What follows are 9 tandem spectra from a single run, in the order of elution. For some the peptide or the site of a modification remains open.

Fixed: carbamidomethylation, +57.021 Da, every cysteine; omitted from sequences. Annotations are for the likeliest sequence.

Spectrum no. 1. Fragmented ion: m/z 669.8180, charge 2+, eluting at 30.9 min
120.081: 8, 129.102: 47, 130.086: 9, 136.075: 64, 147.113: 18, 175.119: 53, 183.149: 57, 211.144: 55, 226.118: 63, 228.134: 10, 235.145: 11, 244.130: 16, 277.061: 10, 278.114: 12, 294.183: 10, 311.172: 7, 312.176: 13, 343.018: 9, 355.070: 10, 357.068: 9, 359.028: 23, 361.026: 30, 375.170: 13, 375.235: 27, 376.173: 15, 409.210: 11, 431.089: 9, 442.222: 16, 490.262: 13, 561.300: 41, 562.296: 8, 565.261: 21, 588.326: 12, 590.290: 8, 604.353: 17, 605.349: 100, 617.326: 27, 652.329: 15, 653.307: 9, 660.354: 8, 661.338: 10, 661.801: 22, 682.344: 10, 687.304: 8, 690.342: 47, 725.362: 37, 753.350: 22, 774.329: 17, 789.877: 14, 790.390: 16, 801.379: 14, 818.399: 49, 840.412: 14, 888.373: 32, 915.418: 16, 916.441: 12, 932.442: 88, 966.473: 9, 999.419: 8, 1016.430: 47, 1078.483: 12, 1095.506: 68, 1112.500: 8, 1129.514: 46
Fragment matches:
ion	m/z
immonium Y	136.075
y1	175.119
b3-H2O	226.118
b3	244.130
y3	375.235
y4	490.262
y5	561.300
y6	690.342
y7-NH3	801.379
y7	818.399
y8-NH3	915.418
y8	932.442
y9-NH3	1078.483
y9	1095.506
Hits:
* GSVYNQQ[Deamidated]ADSIR	99%
Neutral mass: 1337.621 Da
Order taken from the database: G1-V3, S10-I11

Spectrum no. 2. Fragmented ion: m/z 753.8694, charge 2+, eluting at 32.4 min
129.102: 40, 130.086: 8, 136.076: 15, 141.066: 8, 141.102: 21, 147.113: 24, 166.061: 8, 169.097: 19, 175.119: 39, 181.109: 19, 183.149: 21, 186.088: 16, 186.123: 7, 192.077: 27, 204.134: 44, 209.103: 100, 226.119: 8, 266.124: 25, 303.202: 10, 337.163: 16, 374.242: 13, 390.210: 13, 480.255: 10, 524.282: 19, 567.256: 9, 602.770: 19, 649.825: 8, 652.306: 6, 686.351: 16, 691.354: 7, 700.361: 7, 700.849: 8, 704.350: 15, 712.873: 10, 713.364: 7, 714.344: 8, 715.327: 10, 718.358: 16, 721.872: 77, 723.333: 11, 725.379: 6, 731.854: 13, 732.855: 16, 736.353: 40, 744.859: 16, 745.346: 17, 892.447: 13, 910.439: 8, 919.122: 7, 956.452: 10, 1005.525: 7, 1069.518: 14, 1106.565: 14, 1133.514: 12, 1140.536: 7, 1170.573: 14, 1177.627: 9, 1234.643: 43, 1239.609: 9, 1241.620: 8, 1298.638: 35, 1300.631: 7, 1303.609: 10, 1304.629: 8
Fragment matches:
ion	m/z
y1-H2O	129.102
y1-NH3	130.086
y1	147.113
a2	181.109
y2-H2O	186.123
y2	204.134
b2	209.103
b3	266.124
y3	303.202
b4	337.163
y4	374.242
b12(2+)	567.256
b13(2+)	602.770
y14(2+)	649.825
b14(2+)	652.306
y15-CH4SO(2+)	686.351
y15(2+)	718.358
prec-CH4SO(2+)	721.872
prec-H2O(2+)	744.859
prec-NH3(2+)	745.346
y10-CH4SO	892.447
y10	956.452
y11	1069.518
b12	1133.514
b13-CH4SO	1140.536
y12	1170.573
y13-CH4SO	1177.627
y14-CH4SO	1234.643
b14-CH4SO	1239.609
y13	1241.620
y14	1298.638
b14	1303.609
Hits:
* AHGATIM[Oxidation]AAVGDAVGK with a sodium ion in place of a proton (+21.982 Da); the site is not settled	90%
Neutral mass: 1505.724 Da

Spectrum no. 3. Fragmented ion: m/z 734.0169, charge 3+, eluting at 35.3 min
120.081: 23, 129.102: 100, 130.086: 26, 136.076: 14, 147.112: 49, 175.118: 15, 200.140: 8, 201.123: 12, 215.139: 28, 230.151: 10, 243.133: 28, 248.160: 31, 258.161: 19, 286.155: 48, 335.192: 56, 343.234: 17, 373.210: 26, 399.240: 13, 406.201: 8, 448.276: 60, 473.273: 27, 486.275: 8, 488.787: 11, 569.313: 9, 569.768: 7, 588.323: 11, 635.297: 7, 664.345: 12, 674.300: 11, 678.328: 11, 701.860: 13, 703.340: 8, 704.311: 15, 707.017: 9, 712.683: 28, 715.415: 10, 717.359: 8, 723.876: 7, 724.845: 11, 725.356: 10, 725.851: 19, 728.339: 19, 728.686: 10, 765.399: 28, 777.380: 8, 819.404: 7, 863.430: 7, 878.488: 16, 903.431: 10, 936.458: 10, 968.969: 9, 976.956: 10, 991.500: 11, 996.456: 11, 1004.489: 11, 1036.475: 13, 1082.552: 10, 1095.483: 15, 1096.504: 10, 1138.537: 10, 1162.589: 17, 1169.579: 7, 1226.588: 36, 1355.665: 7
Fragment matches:
ion	m/z
immonium F	120.081
y1-H2O	129.102
y1-NH3	130.086
y1	147.112
b2	200.140
y2-H2O	230.151
y2	248.160
y8(2+)	488.787
prec-CH4SO(3+)	712.683
prec-NH3(3+)	728.339
y13(2+)	777.380
b17(2+)	976.956
y18(2+)	1036.475
Hits:
* KAEGNFEADM[Oxidation]N[Deamidated]NRPLTFTK	40%
* KAEGNFEADM[Oxidation]NN[Deamidated]RPLTFTK	15%
* KAEGN[Deamidated]FEADM[Oxidation]NNRPLTFTK	10%
Neutral mass: 2199.029 Da

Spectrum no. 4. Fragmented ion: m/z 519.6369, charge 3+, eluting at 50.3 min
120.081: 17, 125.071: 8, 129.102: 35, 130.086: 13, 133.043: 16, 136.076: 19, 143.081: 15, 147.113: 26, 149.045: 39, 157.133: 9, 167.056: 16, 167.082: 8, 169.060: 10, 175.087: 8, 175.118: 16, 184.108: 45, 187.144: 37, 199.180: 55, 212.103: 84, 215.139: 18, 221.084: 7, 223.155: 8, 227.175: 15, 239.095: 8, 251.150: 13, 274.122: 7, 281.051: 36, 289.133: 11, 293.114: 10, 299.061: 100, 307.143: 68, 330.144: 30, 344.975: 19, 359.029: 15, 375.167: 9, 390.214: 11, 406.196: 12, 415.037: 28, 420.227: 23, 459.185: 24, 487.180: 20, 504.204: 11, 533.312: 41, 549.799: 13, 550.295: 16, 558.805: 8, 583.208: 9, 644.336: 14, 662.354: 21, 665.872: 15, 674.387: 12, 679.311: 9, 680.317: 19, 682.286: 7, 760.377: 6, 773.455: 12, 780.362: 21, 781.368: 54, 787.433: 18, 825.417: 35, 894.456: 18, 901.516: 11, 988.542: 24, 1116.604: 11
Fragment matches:
ion	m/z
y1	175.118
a2	199.180
b2	227.175
y9-H2O(2+)	549.799
y9-NH3(2+)	550.295
y9(2+)	558.805
y11(2+)	665.872
y5	674.387
y6	773.455
y7	901.516
y8	988.542
y9	1116.604
Hits:
* IITLQSQVEQ[Deamidated]LKR	80%
Neutral mass: 1555.889 Da

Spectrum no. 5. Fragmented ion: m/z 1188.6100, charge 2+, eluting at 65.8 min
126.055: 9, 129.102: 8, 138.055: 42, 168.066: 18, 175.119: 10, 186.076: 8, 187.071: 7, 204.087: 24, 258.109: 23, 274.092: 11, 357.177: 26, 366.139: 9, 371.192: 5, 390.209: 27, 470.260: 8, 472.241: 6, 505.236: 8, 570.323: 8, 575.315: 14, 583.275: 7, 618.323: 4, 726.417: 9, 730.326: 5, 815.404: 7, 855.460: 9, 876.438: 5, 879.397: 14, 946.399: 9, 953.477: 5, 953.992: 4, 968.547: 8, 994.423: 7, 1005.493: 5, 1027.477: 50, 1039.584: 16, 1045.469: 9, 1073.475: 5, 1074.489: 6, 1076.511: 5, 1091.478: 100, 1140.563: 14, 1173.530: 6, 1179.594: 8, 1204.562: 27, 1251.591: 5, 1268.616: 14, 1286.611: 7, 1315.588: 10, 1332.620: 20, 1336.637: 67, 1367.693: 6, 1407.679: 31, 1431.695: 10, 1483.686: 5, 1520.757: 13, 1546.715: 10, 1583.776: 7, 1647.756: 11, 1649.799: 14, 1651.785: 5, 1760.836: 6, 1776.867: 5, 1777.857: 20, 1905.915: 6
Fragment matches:
ion	m/z
y1	175.119
b3	357.177
int EQL	371.192
b4	470.260
y5	575.315
b6	726.417
b7	855.460
y8	876.438
y17(2+)	953.477
b8	968.547
y9	1005.493
b9	1039.584
y10	1076.511
prec-NH3(2+)	1179.594
y12	1336.637
y13	1407.679
y14	1520.757
y15	1649.799
y16-NH3	1760.836
y16	1777.857
Hits:
* VEQLKQELAPYAESVDSEALR with an M+1 precursor	99%
Neutral mass: 2375.205 Da (M+1 peak)
Order taken from the database: V1-Q3, P10-Y11, S14-D16, S17-L20

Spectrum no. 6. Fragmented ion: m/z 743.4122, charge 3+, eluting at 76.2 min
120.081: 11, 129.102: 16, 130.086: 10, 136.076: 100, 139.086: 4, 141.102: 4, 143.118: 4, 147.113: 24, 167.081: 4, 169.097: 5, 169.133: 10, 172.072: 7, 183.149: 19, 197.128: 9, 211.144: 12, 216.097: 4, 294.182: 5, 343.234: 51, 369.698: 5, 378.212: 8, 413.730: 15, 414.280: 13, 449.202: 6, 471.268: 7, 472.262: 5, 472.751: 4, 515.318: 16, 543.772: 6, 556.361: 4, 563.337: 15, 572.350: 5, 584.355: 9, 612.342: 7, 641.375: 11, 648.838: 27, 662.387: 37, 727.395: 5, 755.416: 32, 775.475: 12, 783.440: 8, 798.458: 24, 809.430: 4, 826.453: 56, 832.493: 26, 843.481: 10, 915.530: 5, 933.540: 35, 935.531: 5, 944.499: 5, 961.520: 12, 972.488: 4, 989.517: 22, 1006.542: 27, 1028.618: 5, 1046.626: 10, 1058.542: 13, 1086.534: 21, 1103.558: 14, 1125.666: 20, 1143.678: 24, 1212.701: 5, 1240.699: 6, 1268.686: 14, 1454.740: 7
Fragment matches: no assignments
Hits: unidentified
Neutral mass: 2227.215 Da

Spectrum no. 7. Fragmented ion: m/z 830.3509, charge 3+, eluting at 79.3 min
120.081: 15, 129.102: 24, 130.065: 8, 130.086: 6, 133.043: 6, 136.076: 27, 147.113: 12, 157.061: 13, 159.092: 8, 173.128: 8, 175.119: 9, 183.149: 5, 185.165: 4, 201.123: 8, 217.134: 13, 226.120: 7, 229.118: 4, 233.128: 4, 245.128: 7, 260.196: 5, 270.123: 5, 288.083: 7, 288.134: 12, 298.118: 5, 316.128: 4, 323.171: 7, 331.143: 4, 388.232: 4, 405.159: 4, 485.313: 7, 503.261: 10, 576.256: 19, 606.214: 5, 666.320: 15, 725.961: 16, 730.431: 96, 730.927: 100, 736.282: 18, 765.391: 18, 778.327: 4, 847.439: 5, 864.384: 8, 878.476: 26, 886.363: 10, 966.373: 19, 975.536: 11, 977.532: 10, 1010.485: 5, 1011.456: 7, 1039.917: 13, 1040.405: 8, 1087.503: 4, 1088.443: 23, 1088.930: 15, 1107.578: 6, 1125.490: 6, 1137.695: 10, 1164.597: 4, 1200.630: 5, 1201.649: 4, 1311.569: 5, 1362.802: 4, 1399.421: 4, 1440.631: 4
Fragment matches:
ion	m/z
immonium C(cam)	133.043
immonium Y	136.076
y1	175.119
y3	388.232
y4	503.261
y5	666.320
y6	765.391
y7	878.476
y8	977.532
b13	1399.421
Hits:
* TCDSCGDQGMN[Deamidated]GDLVIVYDVNR	85%
Neutral mass: 2488.031 Da
Order taken from the database: T1-D13, V20-N21

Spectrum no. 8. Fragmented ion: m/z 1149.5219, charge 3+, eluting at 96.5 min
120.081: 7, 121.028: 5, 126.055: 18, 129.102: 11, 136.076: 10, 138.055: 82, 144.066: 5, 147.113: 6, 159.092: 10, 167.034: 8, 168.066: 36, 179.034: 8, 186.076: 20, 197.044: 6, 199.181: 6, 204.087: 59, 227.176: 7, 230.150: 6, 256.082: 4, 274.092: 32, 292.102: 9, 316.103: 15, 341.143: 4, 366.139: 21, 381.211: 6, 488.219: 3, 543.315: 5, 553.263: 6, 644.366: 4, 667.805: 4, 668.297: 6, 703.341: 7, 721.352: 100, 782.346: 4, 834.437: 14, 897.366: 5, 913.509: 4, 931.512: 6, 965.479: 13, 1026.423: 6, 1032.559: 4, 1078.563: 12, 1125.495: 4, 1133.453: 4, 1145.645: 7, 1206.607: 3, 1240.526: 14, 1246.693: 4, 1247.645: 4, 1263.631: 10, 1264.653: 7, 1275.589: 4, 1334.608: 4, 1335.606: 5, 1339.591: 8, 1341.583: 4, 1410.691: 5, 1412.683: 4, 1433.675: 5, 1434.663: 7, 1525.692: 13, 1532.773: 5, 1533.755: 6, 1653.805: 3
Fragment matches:
ion	m/z
y1-H2O	129.102
immonium Y	136.076
y1	147.113
immonium W	159.092
a2	199.181
b2	227.176
b11(2+)	667.805
y7	782.346
y9	1026.423
y10	1125.495
y11	1240.526
b11	1334.608
b11 13C	1335.606
y12	1339.591
b12	1433.675
y13	1525.692
Hits:
* ILAYYHTNDNEVVSDSVWVDVEDSCMGSLK with an M+1 precursor	60%
* ILAYYHTN[Deamidated]DNEVVSDSVWVDVEDSCMGSLK	10%
* ILAYYHTNDN[Deamidated]EVVSDSVWVDVEDSCMGSLK	10%
Neutral mass: 3445.544 Da (M+1 peak)

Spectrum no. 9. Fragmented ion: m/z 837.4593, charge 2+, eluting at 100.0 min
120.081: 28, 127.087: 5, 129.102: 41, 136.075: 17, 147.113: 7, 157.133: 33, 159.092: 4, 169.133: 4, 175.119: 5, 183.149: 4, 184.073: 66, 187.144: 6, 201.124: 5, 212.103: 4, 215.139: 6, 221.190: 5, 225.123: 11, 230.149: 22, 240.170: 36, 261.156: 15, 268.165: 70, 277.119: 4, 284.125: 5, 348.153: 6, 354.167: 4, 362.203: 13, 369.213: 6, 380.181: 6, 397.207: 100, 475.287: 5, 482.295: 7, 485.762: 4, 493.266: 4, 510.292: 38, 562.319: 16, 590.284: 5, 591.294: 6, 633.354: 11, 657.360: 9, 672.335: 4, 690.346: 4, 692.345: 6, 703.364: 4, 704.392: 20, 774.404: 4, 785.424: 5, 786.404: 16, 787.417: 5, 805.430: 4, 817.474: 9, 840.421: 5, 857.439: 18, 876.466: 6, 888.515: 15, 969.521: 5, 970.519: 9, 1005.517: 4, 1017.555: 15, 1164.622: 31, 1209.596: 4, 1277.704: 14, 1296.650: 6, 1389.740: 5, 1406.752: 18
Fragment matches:
ion	m/z
immonium F	120.081
int IT-CO	187.144
int SI	201.124
int IT	215.139
int TK	230.149
a2	240.170
y2	261.156
b2	268.165
int FE	277.119
int FEA	348.153
y3	362.203
a3	369.213
b3-NH3	380.181
b3	397.207
y4	475.287
a4	482.295
b4-NH3	493.266
b4	510.292
y5	562.319
y6	633.354
b5	657.360
y7	704.392
b6	786.404
y8	817.474
b7-NH3	840.421
b7	857.439
y9	888.515
b8	970.519
y10	1017.555
y11	1164.622
y12	1277.704
y13	1406.752
Hits:
* [Delta:H(2)C(2)]-LQEIFEAIAASITKN	80%
Neutral mass: 1672.904 Da

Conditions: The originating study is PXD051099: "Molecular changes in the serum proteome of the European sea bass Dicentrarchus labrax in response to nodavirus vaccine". The material is from Dicentrarchus labrax. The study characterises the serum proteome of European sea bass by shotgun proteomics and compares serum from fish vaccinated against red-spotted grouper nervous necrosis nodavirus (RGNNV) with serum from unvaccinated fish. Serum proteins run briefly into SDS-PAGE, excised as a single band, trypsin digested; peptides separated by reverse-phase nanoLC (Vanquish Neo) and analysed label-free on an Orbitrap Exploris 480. Recorded for this sample: material: blood serum. The protease used was trypsin. The instrument in this experiment was Orbitrap Exploris 480.